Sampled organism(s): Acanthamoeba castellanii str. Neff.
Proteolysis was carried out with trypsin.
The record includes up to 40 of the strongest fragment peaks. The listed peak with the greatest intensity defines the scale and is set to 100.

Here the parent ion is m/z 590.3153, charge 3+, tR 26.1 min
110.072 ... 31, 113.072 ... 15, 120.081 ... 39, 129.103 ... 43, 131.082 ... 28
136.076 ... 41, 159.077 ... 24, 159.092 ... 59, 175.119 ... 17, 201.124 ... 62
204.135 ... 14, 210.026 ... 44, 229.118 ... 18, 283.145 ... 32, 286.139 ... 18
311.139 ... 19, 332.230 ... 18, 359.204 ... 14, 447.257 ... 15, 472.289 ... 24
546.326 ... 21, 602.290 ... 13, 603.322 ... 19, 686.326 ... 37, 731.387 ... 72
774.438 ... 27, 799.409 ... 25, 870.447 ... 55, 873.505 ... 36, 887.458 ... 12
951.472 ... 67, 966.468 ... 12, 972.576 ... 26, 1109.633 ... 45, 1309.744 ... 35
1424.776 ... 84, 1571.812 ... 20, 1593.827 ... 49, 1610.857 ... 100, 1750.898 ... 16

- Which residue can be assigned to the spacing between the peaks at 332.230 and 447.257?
  The gap comes to 115.027. The residue that fits is aspartate (D), residue mass 115.027.

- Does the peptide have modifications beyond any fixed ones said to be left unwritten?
  No, none.

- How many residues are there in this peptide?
  Its length is 16 residues.

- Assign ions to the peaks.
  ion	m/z
imm H	110.072
y1-H2O+	129.103
a2+	131.082
b2+	159.077
imm W	159.092
internal SI	201.124
y2+	204.135
y3+	332.230
y4+	447.257
y5+	546.326
y7+	774.438
y8+	873.505
y9+	972.576
y10+	1109.633
y12+	1309.744
y13+	1424.776
y14-NH3+	1593.827
y14+	1610.857

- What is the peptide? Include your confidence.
  1. GTWDSIHVVEVVDKGK, probability 0.99
Apparently also in the isolation window: DIGYGAMPLSR/2 at m/z 590.29, with y1+ 175.119, b2+ 229.118, b3+ 286.139, y4+ 472.289, y7+ 731.387, y9+ 951.472